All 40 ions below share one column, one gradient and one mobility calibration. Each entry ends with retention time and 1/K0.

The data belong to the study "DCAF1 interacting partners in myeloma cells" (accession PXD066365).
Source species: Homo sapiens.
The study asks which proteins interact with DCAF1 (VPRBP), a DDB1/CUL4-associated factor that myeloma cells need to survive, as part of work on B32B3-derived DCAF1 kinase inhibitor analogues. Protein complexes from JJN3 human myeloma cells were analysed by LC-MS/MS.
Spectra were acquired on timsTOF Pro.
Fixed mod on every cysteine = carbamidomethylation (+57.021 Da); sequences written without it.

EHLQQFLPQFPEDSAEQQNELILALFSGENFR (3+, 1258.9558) RT 114.0 min; 1/K0 = 1.165
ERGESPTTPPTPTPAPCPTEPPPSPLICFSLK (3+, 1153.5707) RT 80.8 min; 1/K0 = 1.070
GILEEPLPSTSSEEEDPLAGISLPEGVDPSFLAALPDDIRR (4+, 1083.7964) RT 113.3 min; 1/K0 = 1.225
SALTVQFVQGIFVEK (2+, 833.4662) RT 102.6 min; 1/K0 = 1.068
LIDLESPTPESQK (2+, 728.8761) RT 62.3 min; 1/K0 = 0.964
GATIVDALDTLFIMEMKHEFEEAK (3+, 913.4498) RT 115.9 min; 1/K0 = 1.095
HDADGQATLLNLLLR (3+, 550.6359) RT 101.2 min; 1/K0 = 0.880
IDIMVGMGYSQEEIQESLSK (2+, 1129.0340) RT 99.8 min; 1/K0 = 1.258
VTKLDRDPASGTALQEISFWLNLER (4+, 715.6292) RT 108.2 min; 1/K0 = 0.964
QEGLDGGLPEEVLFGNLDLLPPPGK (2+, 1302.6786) RT 113.5 min; 1/K0 = 1.352
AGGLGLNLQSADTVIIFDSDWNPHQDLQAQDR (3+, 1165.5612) RT 106.1 min; 1/K0 = 1.097
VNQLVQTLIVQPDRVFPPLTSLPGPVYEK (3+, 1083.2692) RT 109.4 min; 1/K0 = 1.089
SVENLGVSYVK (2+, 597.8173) RT 59.9 min; 1/K0 = 0.884
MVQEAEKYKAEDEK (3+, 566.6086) RT 32.2 min; 1/K0 = 0.817
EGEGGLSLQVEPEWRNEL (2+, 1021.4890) RT 95.7 min; 1/K0 = 1.138
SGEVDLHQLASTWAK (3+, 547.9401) RT 81.6 min; 1/K0 = 0.814
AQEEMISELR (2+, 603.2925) RT 58.0 min; 1/K0 = 0.885
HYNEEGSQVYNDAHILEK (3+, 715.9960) RT 56.2 min; 1/K0 = 0.970
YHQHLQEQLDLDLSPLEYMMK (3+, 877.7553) RT 100.2 min; 1/K0 = 0.973
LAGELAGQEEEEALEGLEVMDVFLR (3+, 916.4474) RT 118.6 min; 1/K0 = 1.103
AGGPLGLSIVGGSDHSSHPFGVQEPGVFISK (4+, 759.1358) RT 94.1 min; 1/K0 = 0.968
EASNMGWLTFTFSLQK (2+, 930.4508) RT 108.5 min; 1/K0 = 1.117
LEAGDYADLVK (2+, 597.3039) RT 70.6 min; 1/K0 = 0.880
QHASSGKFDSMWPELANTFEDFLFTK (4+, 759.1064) RT 112.8 min; 1/K0 = 0.968
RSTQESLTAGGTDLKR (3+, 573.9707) RT 35.9 min; 1/K0 = 0.892
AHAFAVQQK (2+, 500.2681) RT 13.1 min; 1/K0 = 0.815
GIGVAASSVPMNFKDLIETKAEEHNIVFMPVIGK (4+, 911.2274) RT 103.9 min; 1/K0 = 1.081
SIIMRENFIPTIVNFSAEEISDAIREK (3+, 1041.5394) RT 111.9 min; 1/K0 = 1.231
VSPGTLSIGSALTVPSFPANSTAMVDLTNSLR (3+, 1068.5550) RT 111.5 min; 1/K0 = 1.167
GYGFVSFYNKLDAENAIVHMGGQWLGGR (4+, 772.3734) RT 106.4 min; 1/K0 = 0.958
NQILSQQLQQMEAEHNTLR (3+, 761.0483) RT 77.1 min; 1/K0 = 0.959
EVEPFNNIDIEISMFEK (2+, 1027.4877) RT 108.2 min; 1/K0 = 1.167
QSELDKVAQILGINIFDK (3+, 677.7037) RT 111.9 min; 1/K0 = 0.857
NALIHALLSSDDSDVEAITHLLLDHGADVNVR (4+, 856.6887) RT 112.6 min; 1/K0 = 1.033
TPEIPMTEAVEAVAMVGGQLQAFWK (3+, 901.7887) RT 118.9 min; 1/K0 = 1.089
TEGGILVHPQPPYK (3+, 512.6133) RT 55.7 min; 1/K0 = 0.849
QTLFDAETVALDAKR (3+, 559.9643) RT 78.1 min; 1/K0 = 0.850
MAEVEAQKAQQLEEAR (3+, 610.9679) RT 51.0 min; 1/K0 = 0.880
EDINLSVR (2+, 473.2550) RT 52.1 min; 1/K0 = 0.811
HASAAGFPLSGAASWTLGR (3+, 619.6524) RT 87.7 min; 1/K0 = 0.953